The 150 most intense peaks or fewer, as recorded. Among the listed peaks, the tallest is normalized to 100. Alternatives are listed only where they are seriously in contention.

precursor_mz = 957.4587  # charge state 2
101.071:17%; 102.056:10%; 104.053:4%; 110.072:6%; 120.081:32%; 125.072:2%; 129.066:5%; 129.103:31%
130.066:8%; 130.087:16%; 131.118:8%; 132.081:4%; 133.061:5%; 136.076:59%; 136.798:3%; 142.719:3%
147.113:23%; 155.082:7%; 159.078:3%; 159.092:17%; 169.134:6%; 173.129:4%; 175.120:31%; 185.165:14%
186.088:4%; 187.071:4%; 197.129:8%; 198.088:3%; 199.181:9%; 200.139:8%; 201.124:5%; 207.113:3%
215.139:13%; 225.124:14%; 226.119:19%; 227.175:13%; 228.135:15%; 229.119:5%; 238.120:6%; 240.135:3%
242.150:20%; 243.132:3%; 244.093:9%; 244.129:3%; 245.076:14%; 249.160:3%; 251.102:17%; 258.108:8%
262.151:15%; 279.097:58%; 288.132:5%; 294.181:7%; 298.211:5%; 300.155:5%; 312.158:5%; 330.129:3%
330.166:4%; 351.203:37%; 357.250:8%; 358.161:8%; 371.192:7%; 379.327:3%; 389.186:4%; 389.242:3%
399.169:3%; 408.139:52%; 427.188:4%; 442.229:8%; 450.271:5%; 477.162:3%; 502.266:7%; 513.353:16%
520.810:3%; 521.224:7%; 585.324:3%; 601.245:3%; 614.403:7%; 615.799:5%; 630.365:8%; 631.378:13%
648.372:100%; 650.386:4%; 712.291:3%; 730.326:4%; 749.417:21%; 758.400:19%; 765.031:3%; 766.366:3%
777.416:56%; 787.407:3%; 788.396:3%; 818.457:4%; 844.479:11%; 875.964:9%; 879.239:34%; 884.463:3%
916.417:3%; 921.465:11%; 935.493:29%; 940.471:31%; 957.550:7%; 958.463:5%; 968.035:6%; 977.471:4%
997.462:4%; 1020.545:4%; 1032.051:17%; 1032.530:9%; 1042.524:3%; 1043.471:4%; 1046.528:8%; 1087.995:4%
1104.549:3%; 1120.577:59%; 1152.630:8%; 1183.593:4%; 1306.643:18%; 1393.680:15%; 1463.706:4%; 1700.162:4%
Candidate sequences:
  YDELSWGQWTPTVGFK, probability 99%
Mods: none; Chemical formula: C91H124N20O26; Calculated mass: 1912.8996 Da; Error: +1.7 ppm; Share of listed intensity explained: 52%; Cleavages seen: 12 of 15
Labelled peaks: 101.071 [immonium Q], 102.056 [immonium E], 120.081 [immonium F], 129.103 [y_1-H2O], 130.087 [y_1-NH3], 136.076 [immonium Y], 147.113 [y_1], 159.092 [immonium W], 173.129 [internal-LS-CO], 186.088 [internal-GQ], 201.124 [internal-LS], 215.139 [internal-EL-CO], 225.124 [internal-EL-H2O], 243.132 [internal-EL], 245.076 [internal-DE], 251.102 [a_2], 279.097 [b_2], 288.132 [internal-WT], 294.181 [y_2], 300.155 [internal-TPT], 330.166 [internal-ELS], 351.203 [y_3], 358.161 [internal-DEL], 408.139 [b_3], 450.271 [y_4], 502.266 [internal-PTVGF], 521.224 [b_4], 630.365 [y_6-H2O], 648.372 [y_6], 749.417 [y_7], 935.493 [y_8], 1046.528 [y_9-NH3], 1120.577 [y_10], 1306.643 [y_11], 1393.680 [y_12]

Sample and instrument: Sampled organism(s): Trypanosoma brucei. The sample: material: cells; time: bloodstream form. Proteolysis was carried out with trypsin. Instrument of acquisition: Q Exactive. Multiply charged fragments may be listed at their singly charged m/z, since the data were charge-deconvoluted.